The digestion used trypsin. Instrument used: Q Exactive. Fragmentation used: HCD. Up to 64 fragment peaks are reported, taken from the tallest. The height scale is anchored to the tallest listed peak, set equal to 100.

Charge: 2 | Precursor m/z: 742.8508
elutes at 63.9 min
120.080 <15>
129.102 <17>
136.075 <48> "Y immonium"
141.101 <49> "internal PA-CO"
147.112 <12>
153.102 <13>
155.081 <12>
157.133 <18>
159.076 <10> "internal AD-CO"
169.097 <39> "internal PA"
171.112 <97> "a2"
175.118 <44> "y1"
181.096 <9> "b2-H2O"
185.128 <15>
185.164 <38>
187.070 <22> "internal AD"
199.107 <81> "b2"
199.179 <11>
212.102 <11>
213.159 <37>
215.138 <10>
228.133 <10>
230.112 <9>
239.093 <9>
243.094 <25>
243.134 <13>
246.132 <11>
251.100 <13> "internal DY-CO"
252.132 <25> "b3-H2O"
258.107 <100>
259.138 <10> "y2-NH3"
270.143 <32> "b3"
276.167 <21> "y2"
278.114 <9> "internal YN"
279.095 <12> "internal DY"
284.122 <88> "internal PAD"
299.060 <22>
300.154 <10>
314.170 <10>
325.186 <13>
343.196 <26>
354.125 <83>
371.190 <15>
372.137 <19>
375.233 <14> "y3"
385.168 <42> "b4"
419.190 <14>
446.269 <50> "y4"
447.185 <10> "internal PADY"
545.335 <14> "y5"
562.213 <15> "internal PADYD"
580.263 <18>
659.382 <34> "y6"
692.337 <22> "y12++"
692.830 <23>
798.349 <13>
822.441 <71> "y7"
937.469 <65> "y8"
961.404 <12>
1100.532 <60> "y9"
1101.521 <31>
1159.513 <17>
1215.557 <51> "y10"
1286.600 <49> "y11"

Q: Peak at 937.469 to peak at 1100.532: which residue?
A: Here the gap is 163.063, a match for tyrosine (Y) with its residue mass of 163.063.

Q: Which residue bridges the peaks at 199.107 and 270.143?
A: The interval measures 71.036 and matches alanine (A), residue mass 71.037.

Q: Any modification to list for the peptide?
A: Nope.

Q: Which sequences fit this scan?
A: TPADYDYNVAVTR
Assignment confidence: 99%
Other contenders: none

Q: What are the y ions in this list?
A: y1, y2, y3, y4, y5, y6, y7, y8, y9, y10, y11 and y12.